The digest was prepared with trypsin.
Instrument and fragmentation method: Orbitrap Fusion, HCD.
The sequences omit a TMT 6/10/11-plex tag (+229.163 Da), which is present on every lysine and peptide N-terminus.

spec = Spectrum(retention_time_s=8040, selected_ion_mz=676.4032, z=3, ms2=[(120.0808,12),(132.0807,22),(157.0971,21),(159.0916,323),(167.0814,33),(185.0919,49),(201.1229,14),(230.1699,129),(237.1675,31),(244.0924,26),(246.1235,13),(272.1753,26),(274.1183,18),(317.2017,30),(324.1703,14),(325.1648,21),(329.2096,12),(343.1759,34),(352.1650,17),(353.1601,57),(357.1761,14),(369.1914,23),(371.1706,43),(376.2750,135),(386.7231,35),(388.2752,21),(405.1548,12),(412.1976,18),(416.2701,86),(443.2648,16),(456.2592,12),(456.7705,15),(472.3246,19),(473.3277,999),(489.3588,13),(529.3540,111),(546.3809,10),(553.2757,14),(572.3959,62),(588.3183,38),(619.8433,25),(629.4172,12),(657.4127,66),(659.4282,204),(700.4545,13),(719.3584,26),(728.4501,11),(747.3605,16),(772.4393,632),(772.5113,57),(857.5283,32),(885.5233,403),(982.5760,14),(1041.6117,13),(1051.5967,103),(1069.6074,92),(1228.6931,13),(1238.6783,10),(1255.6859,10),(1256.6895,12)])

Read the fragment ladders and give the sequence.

A precursor at m/z 676.4032 with charge 3+ means a neutral mass of 2026.188 Da.

Start at 19.018 (water plus a proton) and follow the y series from the C-terminus:
y1 376.2750: +357.2572 = K(+229.16)
y2 473.3277: +97.0527 = P
y3 572.3959: +99.0682 = V
y4 659.4282: +87.0323 = S
y5 772.5113: +113.0831 = L/I
Spacing between the final y ion and MH+: 1254.68 = a gap (residues unknown)

The b-ion series, read from the N-terminus, with a start of 1.007 (one proton):
b1 317.2017: +316.1944 = S with the terminal +229.16
b2 416.2701: +99.0684 = V
b3 529.3540: +113.0839 = L/I
b4 657.4127: +128.0587 = Q
b5 772.4393: +115.0266 = D
b6 885.5233: +113.0840 = L/I
b7 982.5760: +97.0527 = P
b8 1069.6074: +87.0314 = S
b9 1255.6859: +186.0785 = W

The peptide in the match is SVLQDLPSWISVPK, at 2026.187 Da by calculation. Telling L from I takes more than these masses.

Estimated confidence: 99%
Peak identities:
mz,ion
376.2750,y1
473.3277,y2
237.1675,y2²⁺
572.3959,y3
659.4282,y4
772.5113,y5
317.2017,b1
416.2701,b2
529.3540,b3
657.4127,b4
772.4393,b5
885.5233,b6
982.5760,b7
1069.6074,b8
1255.6859,b9
1051.5967,b8-H2O
388.2752,a2
629.4172,a4
857.5283,a6
1041.6117,a8
157.0971,internal PS-CO
167.0814,internal PS-H2O
185.0919,internal PS
201.1229,internal IS
244.0924,internal QD
246.1235,internal SW-CO
274.1183,internal SW
353.1601,internal PSW-H2O
357.1761,internal LQD
371.1706,internal PSW
159.0916,Imm-W
230.1699,intact tag
1256.6895,b9 iso1